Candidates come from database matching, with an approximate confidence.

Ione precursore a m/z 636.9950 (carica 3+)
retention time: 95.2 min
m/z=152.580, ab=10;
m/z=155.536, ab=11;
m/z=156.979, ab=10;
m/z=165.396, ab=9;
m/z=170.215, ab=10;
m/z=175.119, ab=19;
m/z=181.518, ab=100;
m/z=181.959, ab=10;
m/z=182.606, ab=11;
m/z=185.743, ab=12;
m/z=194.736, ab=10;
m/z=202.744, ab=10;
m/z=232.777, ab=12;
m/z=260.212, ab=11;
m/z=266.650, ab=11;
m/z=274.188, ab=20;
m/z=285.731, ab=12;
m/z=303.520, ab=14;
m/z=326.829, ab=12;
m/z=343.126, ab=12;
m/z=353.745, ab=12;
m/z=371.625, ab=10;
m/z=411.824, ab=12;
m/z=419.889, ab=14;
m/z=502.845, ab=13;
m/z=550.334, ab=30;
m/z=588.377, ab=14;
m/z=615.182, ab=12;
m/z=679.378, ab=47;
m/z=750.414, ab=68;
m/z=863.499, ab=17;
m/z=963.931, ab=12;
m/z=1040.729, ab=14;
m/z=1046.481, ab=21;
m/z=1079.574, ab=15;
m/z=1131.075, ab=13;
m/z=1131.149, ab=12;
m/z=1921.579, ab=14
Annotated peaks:
175.119	y1 +R
274.188	y2 +V
550.334	y4 +YL
679.378	y5 +E
750.414	y6 +A
863.499	y7 +L
1079.574	y9 +TD
1046.481	b11
Candidate sequences:
#1 AGLSADMLATDLAEYLVR [90%]
Theoretical neutral mass: 1907.9663 Da
Cleavages seen: 7 of 17
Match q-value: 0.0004
Observed mass: 1907.963 Da
Order taken from the database: A1-A9, T10-D11, Y15-L16

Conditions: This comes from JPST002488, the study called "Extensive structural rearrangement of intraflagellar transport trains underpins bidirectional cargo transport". The sample derives from Chlamydomonas reinhardtii. Recorded for this sample: strain: CC-4422 (dhc1b-3, mt+); genotype: dhc1b-3 temperature-sensitive dynein-2 heavy chain mutant; material: cilia; treatment: 34 °C for 10 hours, in situ DSSO cross-linking; medium: Tris-acetate-phosphate (TAP); extract: DSSO cross-linked peptides, size exclusion chromatography fraction; fraction: SEC C4. The enzyme used for digestion was trypsin. Source instrument: Orbitrap Eclipse.